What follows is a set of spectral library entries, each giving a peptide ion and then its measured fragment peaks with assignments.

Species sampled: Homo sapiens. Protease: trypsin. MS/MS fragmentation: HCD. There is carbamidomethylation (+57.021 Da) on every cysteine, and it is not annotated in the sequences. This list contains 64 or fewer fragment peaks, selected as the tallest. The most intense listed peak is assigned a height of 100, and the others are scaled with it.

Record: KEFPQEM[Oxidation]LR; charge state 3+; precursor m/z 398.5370
(115.09 5)
(120.08 21) Imm-F
(129.10 16)
(136.08 3)
(158.09 3) y1-NH3
(175.12 20) y1
(181.13 4)
(186.12 3)
(199.07 6)
(226.12 16) internal PQ
(231.11 19)
(231.15 14)
(237.64 7)
(237.99 6)
(240.13 19) b2-H2O
(241.12 7) b2-NH3
(241.64 4)
(245.13 5) internal FP
(249.12 10)
(251.64 4) b4++
(258.14 10) b2
(262.15 5)
(271.18 4) y2-NH3
(281.98 8)
(285.17 3)
(288.20 24) y2
(295.01 8)
(305.99 32)
(306.50 10)
(310.14 4)
(345.68 4)
(354.21 4)
(354.69 11)
(355.20 5)
(363.20 4) y6-CH4SO++
(365.85 5)
(370.17 3)
(370.21 3)
(371.24 25) y3-CH4SO
(371.53 5)
(377.22 5) a3
(377.68 8)
(386.69 11) y6-NH3++
(387.20 28) b3-H2O
(388.19 14) b3-NH3
(395.20 13) y6++
(405.21 100) b3
(427.25 9)
(435.24 33) y3
(459.25 20)
(460.26 5)
(482.27 11)
(500.28 46) y4-CH4SO
(502.27 11) b4
(519.29 37)
(546.27 7) y4-H2O
(564.28 53) y4
(593.30 16)
(611.31 37)
(628.34 7) y5-CH4SO
(630.32 8) b5
(657.30 15)
(675.31 28) y5-NH3
(692.34 9) y5
Conf.: secure, 99%

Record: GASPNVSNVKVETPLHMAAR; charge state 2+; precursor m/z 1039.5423
(147.11 10)
(152.35 10)
(167.23 10)
(175.12 39) y1
(198.08 10) b3-H2O
(212.10 56) internal PN
(229.13 10) y2-NH3
(234.45 36)
(252.60 9)
(283.17 10)
(311.17 49) internal PNV
(350.63 10)
(398.20 14) internal SPNV
(448.23 20) y4
(474.23 16)
(526.27 13) b6
(585.30 19) y5
(611.32 20)
(612.31 10)
(631.59 11)
(795.43 50) y7
(796.88 14)
(896.47 46) y8
(926.92 12)
(932.50 19)
(933.01 35)
(979.50 11)
(1025.52 86) y9
(1124.58 64) y10
(1252.68 100) y11
(1351.74 17) y12
(1352.72 12)
(1466.81 19)
(1535.80 16) y14-NH3
(1552.81 60) y14
(1566.73 13)
(1630.86 12) b16
(2126.42 15)
Conf.: secure, 99%

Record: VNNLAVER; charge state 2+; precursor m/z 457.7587
(120.08 2)
(127.09 3)
(129.10 2)
(158.09 2) y1-NH3
(169.10 12)
(175.12 23) y1
(183.11 2)
(184.07 2)
(186.12 5) a2
(197.09 16) b2-NH3
(200.14 6) internal NL-CO
(201.10 1) internal NN-CO
(212.07 4)
(214.12 36) b2
(226.12 1)
(228.14 6) internal NL
(229.09 10) internal NN
(229.12 1) internal VE
(269.13 3)
(280.13 2)
(283.14 2)
(287.14 4) y2-NH3
(299.17 4) internal NLA
(300.17 2) a3
(304.16 12) y2
(310.15 1) b3-H2O
(311.14 9) b3-NH3
(325.15 3)
(328.16 21) b3
(334.18 2)
(342.18 6) internal NNL
(368.19 3)
(379.16 1)
(379.20 11)
(382.19 1)
(386.20 3) y3-NH3
(391.20 2)
(396.18 1)
(396.23 4)
(397.21 1)
(403.23 35) y3
(405.22 1)
(413.21 2) internal NNLA
(424.22 2) b4-NH3
(440.73 9)
(450.24 4)
(474.27 100) y4
(478.23 5)
(484.25 5)
(570.34 3)
(587.35 35) y5
(667.35 3)
(684.37 11) y6-NH3
(701.40 83) y6
(711.37 2)
(781.39 9)
(798.41 18) y7-NH3
(815.44 41) y7
(826.41 14)
Conf.: secure, 99%